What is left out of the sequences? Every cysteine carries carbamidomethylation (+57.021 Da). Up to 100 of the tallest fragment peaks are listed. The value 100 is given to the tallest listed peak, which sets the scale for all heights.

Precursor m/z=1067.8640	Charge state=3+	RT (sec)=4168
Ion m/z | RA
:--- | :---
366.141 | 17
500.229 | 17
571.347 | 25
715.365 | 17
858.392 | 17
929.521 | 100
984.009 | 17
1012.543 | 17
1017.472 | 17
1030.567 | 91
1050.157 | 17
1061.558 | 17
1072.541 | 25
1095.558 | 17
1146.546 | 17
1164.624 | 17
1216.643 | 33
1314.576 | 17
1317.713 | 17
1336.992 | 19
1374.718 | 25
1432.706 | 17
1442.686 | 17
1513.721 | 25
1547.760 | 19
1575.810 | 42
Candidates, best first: {"DRSGVISDNELQQALSNGTWTPFNPVTVR": "highly likely"}
PTMs: none | Elemental formula: C138H217N41O47 | Calculated monoisotopic mass: 3200.5851 Da | Mass error: -4.6 ppm | Cleavages seen: 10 of 28 | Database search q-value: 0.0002 | Protein's organism: Mus musculus | Neutral mass: 3200.570 Da
Fragment assignments:
y5	571.347
b7	715.365
y8	929.521
y9-H2O	1012.543
y9	1030.567
y10	1216.643
y11	1317.713
y12	1374.718
b13	1442.686
b14	1513.721
y14	1575.810

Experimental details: The origin of the sample is Mus musculus. Recorded for this sample: time: adult. The sample was digested using trypsin. The instrument used was TripleTOF 5600.